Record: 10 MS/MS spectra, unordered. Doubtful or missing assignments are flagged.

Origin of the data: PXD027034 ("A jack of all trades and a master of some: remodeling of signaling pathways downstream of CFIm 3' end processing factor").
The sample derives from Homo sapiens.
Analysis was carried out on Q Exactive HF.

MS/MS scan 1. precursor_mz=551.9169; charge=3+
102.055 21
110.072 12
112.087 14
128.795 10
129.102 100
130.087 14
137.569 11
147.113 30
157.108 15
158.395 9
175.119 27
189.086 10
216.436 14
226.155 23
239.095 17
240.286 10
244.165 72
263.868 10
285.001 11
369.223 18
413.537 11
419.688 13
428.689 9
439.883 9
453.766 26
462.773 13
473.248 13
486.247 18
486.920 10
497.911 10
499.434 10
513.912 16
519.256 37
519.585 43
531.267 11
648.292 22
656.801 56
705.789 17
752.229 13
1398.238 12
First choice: no peptide assigned

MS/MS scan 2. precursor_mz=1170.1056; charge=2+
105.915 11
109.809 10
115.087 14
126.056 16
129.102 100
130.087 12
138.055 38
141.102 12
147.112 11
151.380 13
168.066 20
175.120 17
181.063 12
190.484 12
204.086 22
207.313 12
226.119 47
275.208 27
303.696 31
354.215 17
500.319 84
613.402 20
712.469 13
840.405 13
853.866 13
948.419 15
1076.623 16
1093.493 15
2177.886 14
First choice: no confident match

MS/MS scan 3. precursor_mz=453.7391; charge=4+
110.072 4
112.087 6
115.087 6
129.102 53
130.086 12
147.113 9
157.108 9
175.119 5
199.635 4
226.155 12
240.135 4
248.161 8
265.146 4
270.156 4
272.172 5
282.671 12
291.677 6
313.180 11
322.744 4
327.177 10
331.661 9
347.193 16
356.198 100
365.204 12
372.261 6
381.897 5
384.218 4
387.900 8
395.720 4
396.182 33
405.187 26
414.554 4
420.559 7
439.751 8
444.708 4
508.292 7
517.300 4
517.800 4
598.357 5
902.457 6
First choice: no confident match

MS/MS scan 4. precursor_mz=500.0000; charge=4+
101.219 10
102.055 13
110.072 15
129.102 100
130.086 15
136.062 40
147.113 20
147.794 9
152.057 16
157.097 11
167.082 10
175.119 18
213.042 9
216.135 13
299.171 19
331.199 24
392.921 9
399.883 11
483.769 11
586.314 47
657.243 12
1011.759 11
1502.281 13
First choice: not identified

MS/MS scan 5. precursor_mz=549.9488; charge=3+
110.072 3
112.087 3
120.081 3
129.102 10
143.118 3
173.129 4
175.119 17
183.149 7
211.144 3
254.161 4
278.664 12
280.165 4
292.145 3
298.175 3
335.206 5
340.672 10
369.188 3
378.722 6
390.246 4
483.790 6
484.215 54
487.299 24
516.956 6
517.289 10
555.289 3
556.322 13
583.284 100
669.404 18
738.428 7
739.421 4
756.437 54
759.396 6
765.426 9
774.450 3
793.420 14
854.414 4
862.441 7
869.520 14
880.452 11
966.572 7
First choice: not identified

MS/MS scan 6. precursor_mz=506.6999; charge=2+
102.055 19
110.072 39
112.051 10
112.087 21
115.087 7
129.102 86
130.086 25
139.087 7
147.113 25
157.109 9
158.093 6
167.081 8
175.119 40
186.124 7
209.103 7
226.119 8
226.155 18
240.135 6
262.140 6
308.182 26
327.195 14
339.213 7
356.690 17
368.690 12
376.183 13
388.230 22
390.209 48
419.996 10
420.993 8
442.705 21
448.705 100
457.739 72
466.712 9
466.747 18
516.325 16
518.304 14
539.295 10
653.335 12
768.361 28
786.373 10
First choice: no confident match

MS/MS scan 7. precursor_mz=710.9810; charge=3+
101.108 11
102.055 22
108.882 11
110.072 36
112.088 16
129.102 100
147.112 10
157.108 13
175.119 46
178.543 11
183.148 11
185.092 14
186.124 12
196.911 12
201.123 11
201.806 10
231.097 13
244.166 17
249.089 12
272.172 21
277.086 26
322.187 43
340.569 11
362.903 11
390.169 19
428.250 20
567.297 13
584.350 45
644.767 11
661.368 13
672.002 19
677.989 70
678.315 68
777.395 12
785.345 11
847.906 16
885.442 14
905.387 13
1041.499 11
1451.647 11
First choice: none found

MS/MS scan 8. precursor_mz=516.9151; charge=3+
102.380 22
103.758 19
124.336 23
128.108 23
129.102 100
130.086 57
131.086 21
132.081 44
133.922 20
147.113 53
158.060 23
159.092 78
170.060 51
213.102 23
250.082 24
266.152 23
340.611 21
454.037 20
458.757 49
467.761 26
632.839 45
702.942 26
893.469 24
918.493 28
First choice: no confident match

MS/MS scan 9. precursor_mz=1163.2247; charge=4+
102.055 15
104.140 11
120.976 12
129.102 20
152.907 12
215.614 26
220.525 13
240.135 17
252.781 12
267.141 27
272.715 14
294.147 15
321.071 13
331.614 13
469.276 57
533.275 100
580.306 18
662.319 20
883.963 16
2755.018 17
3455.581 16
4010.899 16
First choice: no reliable match

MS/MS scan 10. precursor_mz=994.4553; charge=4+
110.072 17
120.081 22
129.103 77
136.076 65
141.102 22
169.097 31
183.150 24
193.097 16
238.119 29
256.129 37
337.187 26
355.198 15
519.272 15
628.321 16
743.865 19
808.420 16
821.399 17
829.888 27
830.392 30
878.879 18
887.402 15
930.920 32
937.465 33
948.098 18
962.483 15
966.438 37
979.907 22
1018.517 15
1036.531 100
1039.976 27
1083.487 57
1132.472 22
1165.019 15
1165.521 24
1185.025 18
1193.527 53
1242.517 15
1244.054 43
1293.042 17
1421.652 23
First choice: no confident match